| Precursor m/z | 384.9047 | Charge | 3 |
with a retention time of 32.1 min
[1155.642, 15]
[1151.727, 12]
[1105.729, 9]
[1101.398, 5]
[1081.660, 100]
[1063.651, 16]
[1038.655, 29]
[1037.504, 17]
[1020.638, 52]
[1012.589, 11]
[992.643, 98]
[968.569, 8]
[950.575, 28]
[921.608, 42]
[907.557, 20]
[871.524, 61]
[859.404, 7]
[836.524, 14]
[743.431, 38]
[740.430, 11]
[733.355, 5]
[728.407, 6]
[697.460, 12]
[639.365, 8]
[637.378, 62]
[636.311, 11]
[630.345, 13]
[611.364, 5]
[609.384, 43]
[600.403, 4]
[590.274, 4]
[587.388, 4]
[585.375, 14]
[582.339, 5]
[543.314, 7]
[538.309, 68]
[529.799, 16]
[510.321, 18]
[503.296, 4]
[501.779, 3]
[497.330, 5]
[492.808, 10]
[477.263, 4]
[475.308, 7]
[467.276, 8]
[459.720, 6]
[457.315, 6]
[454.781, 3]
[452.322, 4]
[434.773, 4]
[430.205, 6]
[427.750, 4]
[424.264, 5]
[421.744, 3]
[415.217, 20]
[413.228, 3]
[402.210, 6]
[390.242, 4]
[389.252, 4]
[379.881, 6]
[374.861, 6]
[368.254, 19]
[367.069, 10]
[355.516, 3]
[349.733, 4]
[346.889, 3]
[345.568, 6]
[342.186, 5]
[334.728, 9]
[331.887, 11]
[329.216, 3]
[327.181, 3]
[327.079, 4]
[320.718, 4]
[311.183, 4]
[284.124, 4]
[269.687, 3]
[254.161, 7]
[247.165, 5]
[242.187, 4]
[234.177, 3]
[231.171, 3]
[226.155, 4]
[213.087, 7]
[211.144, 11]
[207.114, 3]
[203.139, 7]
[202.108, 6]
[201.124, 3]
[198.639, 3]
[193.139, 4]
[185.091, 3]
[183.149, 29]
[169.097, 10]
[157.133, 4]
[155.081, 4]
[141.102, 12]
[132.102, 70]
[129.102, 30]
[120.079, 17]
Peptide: APIKLSKPGEL (99%)
PTMs: none
Chemical formula: C53H93N13O15
Calculated monoisotopic mass: 1151.6914 Da
Precursor error: +0.7 ppm
Intensity explained: 27%
Protein's organism: Homo sapiens
Precursor neutral mass: 1151.692 Da
Residues whose order the peaks leave open: P8-E10
Peak labels: y1 (132.102); y4 (415.217); y5 (543.314); y6 (630.345); y7 (743.431); y8 (871.524); y9^2 (492.808); y10 (1081.660); b2 (169.097); y8-NH3^2 (427.750); y10-H2O (1063.651); a2 (141.102); int. PGE (284.124); int. KLS (329.216); int. PIKL (452.322); int. KLSK (457.315)

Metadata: The sample was taken from Homo sapiens. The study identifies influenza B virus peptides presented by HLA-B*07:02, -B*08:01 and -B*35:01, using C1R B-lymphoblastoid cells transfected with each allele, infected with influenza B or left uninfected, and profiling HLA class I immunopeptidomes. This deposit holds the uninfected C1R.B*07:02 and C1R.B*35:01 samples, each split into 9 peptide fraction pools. Experimental condition: strain: C1R.B*07:02; material: B-lymphoblastoid cells; genotype: transfected with HLA-B*07:02; treatment: uninfected; extract: HLA class I peptides immunopurified with W6/32 antibody; fraction: pool 5. A protease was not used on the sample before the peptides were measured. Mass spectrometer: Q Exactive.